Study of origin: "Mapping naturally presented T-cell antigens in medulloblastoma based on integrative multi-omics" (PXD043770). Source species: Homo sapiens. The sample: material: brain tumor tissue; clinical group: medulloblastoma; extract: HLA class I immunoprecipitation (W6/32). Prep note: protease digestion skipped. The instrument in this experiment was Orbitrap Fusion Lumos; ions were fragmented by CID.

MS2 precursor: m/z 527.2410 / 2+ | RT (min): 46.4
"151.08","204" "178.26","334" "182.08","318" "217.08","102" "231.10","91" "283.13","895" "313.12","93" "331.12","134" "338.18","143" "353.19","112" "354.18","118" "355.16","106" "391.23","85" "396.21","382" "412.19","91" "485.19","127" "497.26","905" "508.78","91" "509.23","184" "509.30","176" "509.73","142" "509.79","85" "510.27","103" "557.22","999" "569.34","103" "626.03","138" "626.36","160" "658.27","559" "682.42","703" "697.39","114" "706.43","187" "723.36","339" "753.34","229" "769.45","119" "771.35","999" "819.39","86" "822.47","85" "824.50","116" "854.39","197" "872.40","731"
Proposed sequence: SENPETITY (prob. 99%)
Modified residues: none
Chemical formula: C45H68N10O19
Calculated monoisotopic mass: 1052.4662 Da
Mass error: +1.2 ppm
Bond coverage: 6 of 8
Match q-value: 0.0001
Organism: Homo sapiens
Stretches of unproven order: S1-E2, P4-E5
What each peak is:
m/z 557.22: b_5
m/z 771.35: b_7
m/z 497.26: y_4
m/z 283.13: y_2
m/z 872.40: b_8
m/z 658.27: b_6
m/z 396.21: y_3
m/z 723.36: y_6
m/z 182.08: y_1
m/z 753.34: b_7-H2O
m/z 854.39: b_8-H2O
m/z 331.12: b_3
m/z 217.08: b_2
m/z 231.10: internal ET
m/z 819.39: y_7-H2O